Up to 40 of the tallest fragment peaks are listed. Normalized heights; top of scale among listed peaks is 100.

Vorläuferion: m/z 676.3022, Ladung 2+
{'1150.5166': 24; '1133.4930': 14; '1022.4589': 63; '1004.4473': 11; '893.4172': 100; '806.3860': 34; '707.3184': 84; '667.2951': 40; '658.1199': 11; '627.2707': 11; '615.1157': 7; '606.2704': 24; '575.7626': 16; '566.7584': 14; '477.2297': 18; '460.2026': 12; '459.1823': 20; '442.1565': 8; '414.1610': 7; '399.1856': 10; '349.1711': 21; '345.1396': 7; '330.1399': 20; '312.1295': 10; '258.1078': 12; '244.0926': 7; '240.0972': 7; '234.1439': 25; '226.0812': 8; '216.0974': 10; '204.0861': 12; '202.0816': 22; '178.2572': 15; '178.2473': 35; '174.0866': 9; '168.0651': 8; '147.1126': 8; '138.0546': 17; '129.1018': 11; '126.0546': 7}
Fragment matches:
| m/z | ion |
|---|---|
| 147.1126 | y1 |
| 234.1439 | y2 |
| 349.1711 | y3 |
| 477.2297 | y4 |
| 606.2704 | y5 |
| 707.3184 | y6 |
| 806.3860 | y7 |
| 893.4172 | y8 |
| 1022.4589 | y9 |
| 1150.5166 | y10 |
| 575.7626 | y10 2+ |
| 202.0816 | b2 |
| 330.1399 | b3 |
| 459.1823 | b4 |
| 129.1018 | y1-H2O |
| 460.2026 | y4-NH3 |
| 1004.4473 | y9-H2O |
| 1133.4930 | y10-NH3 |
| 566.7584 | y10-H2O 2+ |
| 312.1295 | b3-H2O |
| 442.1565 | b4-NH3 |
| 627.2707 | b6-H2O |
| 174.0866 | a2 |
| 667.2951 | p-H2O 2+ |
| 216.0974 | internal SQ |
| 240.0972 | internal QE-H2O |
| 244.0926 | internal QD |
| 258.1078 | internal QE |
| 345.1396 | internal SQE |
Peptide call: NSQESVTEQDSK
Probability: 0.99
Close rivals: none close
Chemical formula: C52H86N16O26
Monoisotopic mass: 1350.5899 Da
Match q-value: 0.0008
Measured neutral mass: 1350.590 Da
Residues whose order the peaks leave open: N1-S2

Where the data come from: Species sampled: Homo sapiens. Recorded for this sample: material: blood plasma IgG; clinical group: healthy control. The digestion used trypsin. Run on Orbitrap Fusion Lumos, fragmented with HCD.